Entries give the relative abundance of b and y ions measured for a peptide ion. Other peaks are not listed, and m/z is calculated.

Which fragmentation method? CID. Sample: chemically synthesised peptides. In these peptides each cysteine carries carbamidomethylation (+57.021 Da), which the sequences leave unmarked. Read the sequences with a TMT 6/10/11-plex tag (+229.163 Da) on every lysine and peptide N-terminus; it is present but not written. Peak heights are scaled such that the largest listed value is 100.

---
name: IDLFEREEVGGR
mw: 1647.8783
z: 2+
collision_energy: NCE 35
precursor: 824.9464
mz: [289.16, 343.25, 388.23, 401.71, 458.28, 502.29, 517.27, 539.77, 566.81, 571.37, 596.31, 631.33, 646.32, 653.82, 680.87, 709.38, 718.43, 737.89, 802.42, 847.48, 931.46, 1003.58, 1078.53, 1132.62, 1191.61, 1261.66, 1306.64, 1360.73, 1417.75, 1474.77]
y: [3, 10, 37, 5, 77, 5, 23, 1, 2, 12, 100, 7, 25, 11, 7, 4, 21, 25, 74, 43, 4, 10, 5, 25, 59, 40, 5, 7, 4, 18]
assignment: ["y3+", "b1+", "y4+", "y7++", "b2+", "b6++", "y5+", "y9++", "b7++", "b3+", "y10++", "b8++", "y6+", "y11++", "b9++", "b10++", "b4+", "b11++", "y7+", "b5+", "y8+", "b6+", "y9+", "b7+", "y10+", "b8+", "y11+", "b9+", "b10+", "b11+"]

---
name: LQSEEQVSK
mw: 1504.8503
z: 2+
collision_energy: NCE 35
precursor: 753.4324
mz: [343.25, 345.72, 376.28, 463.31, 471.31, 474.76, 518.28, 558.34, 562.38, 687.39, 690.43, 816.43, 819.48, 944.49, 948.52, 1035.55, 1043.56, 1130.59, 1163.61]
y: [56, 1, 45, 100, 55, 7, 1, 22, 49, 68, 66, 67, 64, 59, 29, 79, 71, 35, 58]
assignment: ["b1+", "y4++", "y1+", "y2+", "b2+", "y6++", "y7++", "b3+", "y3+", "b4+", "y4+", "b5+", "y5+", "b6+", "y6+", "y7+", "b7+", "b8+", "y8+"]

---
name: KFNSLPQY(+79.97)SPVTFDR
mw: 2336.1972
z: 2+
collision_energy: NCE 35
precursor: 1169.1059
mz: [437.21, 538.26, 587.43, 596.76, 637.33, 645.28, 701.82, 734.50, 745.34, 758.90, 802.36, 821.42, 848.54, 850.94, 875.90, 900.48, 935.57, 951.00, 1024.54, 1048.66, 1064.44, 1082.05, 1145.71, 1192.50, 1273.77, 1289.56, 1402.64, 1489.67, 1516.80, 1603.83, 1700.88, 1750.78, 1799.95]
y: [2, 18, 23, 1, 3, 3, 3, 38, 2, 3, 8, 17, 28, 7, 6, 6, 24, 5, 8, 100, 11, 22, 25, 10, 9, 78, 15, 19, 8, 18, 1, 10, 13]
assignment: ["y3+", "y4+", "b1+", "y9++", "y5+", "y10++", "y11++", "b2+", "y12++", "b8++", "y13++", "y7+", "b3+", "b10++", "y14++", "b11++", "b4+", "b12++", "b13++", "b5+", "y8+", "b14++", "b6+", "y9+", "b7+", "y10+", "y11+", "y12+", "b8+", "b9+", "b10+", "y14+", "b11+"]

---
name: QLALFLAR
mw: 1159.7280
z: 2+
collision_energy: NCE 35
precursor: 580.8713
mz: [175.12, 246.16, 358.23, 359.24, 402.26, 471.31, 506.31, 542.35, 619.39, 655.43, 690.43, 802.50, 803.51, 915.59, 986.62]
y: [18, 3, 54, 12, 13, 33, 13, 37, 17, 69, 42, 83, 100, 54, 45]
assignment: ["y1+", "y2+", "b1+", "y3+", "y7++", "b2+", "y4+", "b3+", "y5+", "b4+", "y6+", "b5+", "y7+", "b6+", "b7+"]